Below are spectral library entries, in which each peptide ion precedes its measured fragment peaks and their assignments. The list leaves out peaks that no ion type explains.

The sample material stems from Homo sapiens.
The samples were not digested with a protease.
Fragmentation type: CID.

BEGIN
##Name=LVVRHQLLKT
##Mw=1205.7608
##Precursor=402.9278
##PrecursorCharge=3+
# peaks
185.165;0.16(a2) 213.160;0.08(b2) 242.188;0.01(internal-LK) 248.161;0.02(y2) 292.693;0.07(y5-H2O++)
301.700;0.02(y5++) 303.199;0.03(b5++) 332.212;0.02(y8+++) 361.246;0.02(y3) 365.233;0.02(y9+++)
367.228;0.06(b6++) 396.925;0.27(precursor-H2O+++) 423.770;0.05(b7++) 448.279;0.04(y7++) 474.331;0.02(y4)
480.312;0.05(b8++) 488.808;0.10(y8-H2O++) 497.813;1.00(y8++) 538.343;0.02(y9-H2O++) 544.359;0.07(b9++)
547.347;0.18(y9++) 605.388;0.04(b5)
END
ID confidence: 0.99

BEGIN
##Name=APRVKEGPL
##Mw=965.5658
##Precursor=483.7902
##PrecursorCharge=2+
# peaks
229.155;0.65(y2) 325.198;0.26(b3) 418.242;0.60(b8++) 424.271;0.29(b4) 439.765;0.61(y8-NH3++)
448.273;0.52(y8++) 474.787;0.54(precursor-H2O++) 475.283;1.00(precursor-NH3++) 552.366;0.84(b5) 681.411;0.73(b6)
738.432;0.83(b7)
END
ID confidence: 0.99